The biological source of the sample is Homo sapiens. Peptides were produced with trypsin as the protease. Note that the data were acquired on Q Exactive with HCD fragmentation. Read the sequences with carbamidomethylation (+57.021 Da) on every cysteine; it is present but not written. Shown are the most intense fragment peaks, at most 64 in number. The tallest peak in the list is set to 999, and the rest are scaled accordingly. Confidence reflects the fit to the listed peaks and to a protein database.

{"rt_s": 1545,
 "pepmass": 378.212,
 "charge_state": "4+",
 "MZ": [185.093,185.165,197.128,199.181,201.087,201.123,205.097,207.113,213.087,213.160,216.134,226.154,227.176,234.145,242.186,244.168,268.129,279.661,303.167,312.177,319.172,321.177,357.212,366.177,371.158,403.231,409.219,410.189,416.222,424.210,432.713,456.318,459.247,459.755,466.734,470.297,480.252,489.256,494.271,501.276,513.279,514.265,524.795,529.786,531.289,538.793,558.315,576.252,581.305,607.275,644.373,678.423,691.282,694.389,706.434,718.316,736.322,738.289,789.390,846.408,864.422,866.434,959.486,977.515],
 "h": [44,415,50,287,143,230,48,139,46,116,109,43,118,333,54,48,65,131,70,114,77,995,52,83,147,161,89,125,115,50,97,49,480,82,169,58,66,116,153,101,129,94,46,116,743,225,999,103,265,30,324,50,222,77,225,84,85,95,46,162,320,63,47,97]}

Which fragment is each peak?
234.145: y2 +SK; 321.177: y3 +S; 213.160: b2 +VL; 470.297: b4 +KQ[Deamidated]; 706.434: b6 +VH; 459.755: b8^2 +PD; 538.793: b10^2 +TG; 216.134: y2-18; 303.167: y3-18; 501.276: b9-18^2; 529.786: b10-18^2; 185.165: a2; 357.212: int KQ[Deamidated]V; 366.177: int Q[Deamidated]VH; 371.158: int PDTG; 494.271: int KQ[Deamidated]VH

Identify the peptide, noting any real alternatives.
{"VLKQ[Deamidated]VHPDTGISSK": "95%"}

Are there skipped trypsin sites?
n = 1; after K3.

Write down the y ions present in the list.
y2 and y3.

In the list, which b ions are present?
b2, b4, b6, b8 and b10.